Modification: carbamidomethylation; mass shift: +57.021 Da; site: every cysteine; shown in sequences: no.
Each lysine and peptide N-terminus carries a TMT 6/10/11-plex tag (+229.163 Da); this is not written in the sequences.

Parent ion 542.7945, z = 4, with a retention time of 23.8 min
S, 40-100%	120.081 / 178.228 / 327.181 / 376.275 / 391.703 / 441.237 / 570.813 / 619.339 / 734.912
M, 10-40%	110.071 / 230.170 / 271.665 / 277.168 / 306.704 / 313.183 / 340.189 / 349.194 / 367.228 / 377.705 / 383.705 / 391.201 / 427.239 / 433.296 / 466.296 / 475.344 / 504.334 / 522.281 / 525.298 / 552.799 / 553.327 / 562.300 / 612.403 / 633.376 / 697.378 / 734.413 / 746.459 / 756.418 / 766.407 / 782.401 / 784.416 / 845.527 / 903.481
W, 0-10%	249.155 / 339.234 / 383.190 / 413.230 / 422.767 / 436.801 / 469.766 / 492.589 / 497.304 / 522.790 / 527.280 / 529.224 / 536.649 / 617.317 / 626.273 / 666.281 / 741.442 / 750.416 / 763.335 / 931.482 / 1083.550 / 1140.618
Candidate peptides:
#1 HVSSGSFPPSTNEHVK: almost certain, 99%
Modifications: only the fixed ones
Chemical formula: C90[13C]8H152N24[15N]2O29
Matched intensity: 48%
Bond coverage: 11 of 15
What each peak is: 110.071 = H immonium, 120.081 = F immonium, 230.170 = cleaved tag, 277.168 = b3++, 306.704 = y3++, 339.234 = a1, 340.189 = b5-H2O++, 349.194 = b5++, 367.228 = b1, 376.275 = y1, 383.190 = internal PPST, 383.705 = b6-H2O++, 413.230 = y9+++, 466.296 = b2, 469.766 = y6-H2O++, 475.344 = y2, 529.224 = internal PSTNE, 553.327 = b3, 562.300 = y8-NH3++, 570.813 = y8++, 612.403 = y3, 619.339 = y9++, 626.273 = internal PPSTNE, 666.281 = internal PSTNEH, 697.378 = b5, 741.442 = y4, 756.418 = a6, 766.407 = b6-H2O, 784.416 = b6, 903.481 = a7, 931.482 = b7, 1140.618 = y8

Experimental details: Source species: Rattus norvegicus. Proteolysis was carried out with trypsin. For these measurements the instrument was Q Exactive and fragmentation was done by HCD.